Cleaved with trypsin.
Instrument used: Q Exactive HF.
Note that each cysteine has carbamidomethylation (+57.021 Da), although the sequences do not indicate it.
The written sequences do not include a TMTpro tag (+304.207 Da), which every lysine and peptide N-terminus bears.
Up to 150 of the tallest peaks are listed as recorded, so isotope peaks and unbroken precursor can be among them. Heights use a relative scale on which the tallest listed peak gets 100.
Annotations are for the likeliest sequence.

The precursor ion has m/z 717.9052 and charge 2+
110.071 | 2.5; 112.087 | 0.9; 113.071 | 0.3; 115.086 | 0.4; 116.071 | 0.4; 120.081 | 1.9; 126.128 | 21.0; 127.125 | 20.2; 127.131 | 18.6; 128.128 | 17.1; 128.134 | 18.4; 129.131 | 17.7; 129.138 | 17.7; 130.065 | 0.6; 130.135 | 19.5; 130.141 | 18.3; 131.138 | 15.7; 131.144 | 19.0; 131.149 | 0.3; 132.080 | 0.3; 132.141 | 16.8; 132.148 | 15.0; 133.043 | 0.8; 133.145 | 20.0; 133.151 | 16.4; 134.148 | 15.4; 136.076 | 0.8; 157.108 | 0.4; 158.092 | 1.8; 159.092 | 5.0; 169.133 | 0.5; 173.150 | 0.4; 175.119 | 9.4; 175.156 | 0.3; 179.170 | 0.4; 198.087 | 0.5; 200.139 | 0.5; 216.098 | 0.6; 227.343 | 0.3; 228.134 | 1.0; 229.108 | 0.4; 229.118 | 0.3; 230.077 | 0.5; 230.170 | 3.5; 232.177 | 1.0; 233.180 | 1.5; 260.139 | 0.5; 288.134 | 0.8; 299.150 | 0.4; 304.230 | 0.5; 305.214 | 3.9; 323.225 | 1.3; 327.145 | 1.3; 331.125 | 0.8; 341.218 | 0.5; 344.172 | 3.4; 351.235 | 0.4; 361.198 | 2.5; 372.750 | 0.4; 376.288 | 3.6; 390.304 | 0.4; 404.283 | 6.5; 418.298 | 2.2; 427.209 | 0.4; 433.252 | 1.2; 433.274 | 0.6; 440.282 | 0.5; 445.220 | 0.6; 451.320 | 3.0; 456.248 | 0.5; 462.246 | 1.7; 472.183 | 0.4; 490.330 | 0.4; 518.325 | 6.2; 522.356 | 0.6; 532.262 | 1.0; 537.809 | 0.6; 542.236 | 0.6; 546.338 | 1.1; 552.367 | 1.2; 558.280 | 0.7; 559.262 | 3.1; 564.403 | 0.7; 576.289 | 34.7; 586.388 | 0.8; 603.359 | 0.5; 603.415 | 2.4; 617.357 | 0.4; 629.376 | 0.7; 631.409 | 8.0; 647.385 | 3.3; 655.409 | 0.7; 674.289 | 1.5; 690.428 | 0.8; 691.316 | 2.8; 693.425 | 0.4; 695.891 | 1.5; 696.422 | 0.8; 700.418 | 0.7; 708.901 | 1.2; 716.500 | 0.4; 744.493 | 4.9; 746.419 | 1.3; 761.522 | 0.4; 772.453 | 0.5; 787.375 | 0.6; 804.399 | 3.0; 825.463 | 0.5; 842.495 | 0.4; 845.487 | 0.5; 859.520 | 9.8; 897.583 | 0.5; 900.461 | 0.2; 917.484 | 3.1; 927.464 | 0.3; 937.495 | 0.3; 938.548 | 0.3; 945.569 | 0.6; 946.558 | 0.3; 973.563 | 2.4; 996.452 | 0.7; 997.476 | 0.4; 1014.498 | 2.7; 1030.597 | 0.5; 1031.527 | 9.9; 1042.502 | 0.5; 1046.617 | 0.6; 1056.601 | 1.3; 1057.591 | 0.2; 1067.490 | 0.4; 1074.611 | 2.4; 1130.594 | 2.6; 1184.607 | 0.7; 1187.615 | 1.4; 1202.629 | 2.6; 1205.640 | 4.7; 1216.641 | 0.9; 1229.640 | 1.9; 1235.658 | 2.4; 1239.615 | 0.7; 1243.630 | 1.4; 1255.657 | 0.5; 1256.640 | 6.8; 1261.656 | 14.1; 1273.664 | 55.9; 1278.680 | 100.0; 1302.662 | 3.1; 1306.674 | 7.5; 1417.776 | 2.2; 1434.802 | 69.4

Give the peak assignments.
112.087 -> immonium R-NH3; 126.128 -> reporter; 127.125 -> reporter; 127.131 -> reporter; 128.128 -> reporter; 128.134 -> reporter; 129.131 -> reporter; 129.138 -> reporter; 130.135 -> reporter; 130.141 -> reporter; 131.138 -> reporter; 131.144 -> reporter; 131.149 -> reporter; 132.141 -> reporter; 132.148 -> reporter; 133.145 -> reporter; 133.151 -> reporter; 134.148 -> reporter; 157.108 -> y1-H2O; 158.092 -> y1-NH3; 159.092 -> immonium W; 175.119 -> y1; 305.214 -> tag ion; 331.125 -> DNT internal; 341.218 -> NII internal; 344.172 -> y2-NH3; 361.198 -> y2; 376.288 -> a1; 404.283 -> b1; 445.220 -> y3-NH3; 456.248 -> NIID internal; 462.246 -> y3; 490.330 -> a2; 518.325 -> b2; 558.280 -> y4-H2O; 559.262 -> y4-NH3; 576.289 -> y4; 603.415 -> a3; 631.409 -> b3; 674.289 -> y5-NH3; 691.316 -> y5; 708.901 -> parent-H2O²⁺; 716.500 -> a4; 744.493 -> b4; 787.375 -> y6-NH3; 804.399 -> y6; 842.495 -> b5-NH3; 859.520 -> b5; 900.461 -> y7-NH3; 917.484 -> y7; 945.569 -> a6; 973.563 -> b6; 1014.498 -> y8-NH3; 1031.527 -> y8; 1046.617 -> a7; 1056.601 -> b7-H2O; 1057.591 -> b7-NH3; 1074.611 -> b7; 1434.802 -> parent

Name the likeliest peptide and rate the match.
* VNIIDNTWR (99%)

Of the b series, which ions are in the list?
b1, b2, b3, b4, b5, b6 and b7.